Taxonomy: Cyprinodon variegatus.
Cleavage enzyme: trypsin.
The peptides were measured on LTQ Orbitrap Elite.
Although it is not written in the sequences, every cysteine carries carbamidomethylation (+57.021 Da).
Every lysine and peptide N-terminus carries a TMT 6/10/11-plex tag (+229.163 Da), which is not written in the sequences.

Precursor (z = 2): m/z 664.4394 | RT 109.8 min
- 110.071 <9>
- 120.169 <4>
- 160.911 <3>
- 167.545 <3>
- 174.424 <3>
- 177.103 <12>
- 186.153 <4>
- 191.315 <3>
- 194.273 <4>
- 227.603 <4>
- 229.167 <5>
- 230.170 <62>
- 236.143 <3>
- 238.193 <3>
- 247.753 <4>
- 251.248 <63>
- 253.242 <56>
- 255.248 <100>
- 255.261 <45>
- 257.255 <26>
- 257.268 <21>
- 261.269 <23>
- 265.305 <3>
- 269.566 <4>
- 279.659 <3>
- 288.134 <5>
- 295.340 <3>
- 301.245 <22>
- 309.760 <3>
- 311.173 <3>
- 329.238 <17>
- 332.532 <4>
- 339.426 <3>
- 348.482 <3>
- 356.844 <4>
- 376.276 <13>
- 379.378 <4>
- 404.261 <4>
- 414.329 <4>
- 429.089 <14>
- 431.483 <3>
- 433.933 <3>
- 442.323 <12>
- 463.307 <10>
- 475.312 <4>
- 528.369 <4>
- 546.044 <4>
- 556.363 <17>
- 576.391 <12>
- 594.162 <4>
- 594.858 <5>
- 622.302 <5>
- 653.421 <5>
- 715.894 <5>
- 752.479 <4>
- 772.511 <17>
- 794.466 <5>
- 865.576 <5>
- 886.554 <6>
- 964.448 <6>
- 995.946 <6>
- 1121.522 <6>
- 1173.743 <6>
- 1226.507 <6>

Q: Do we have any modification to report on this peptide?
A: Nope.

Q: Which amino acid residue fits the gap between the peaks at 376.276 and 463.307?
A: Here the gap is 87.031, a match for serine (S) with its residue mass of 87.032.

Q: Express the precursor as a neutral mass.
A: The m/z less the proton mass (1.00728), all multiplied by 2, is 1326.864 Da.

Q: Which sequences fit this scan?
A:
1) VLNPVISK, probability 99%

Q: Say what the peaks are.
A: 230.170 is tag ion, 301.245 is a1, 556.363 is b3, 772.511 is y5, 329.238 is b1, 376.276 is y1, 442.323 is b2, 576.391 is y3, 463.307 is y2, 886.554 is y6, 865.576 is b6, 653.421 is b4, 414.329 is a2, 752.479 is b5, 528.369 is a3, 311.173 is int. NPV

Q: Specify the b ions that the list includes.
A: b1, b2, b3, b4, b5 and b6.

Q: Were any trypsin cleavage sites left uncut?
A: Missed cleavages: none.

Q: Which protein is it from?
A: Acetylserotonin O-methyltransferase-like (A0A3Q2G6K0), residues 2 to 9.

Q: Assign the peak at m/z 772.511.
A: The signal at m/z 772.511 is annotated y5: the last 5 residues (PVISK), charge 1+.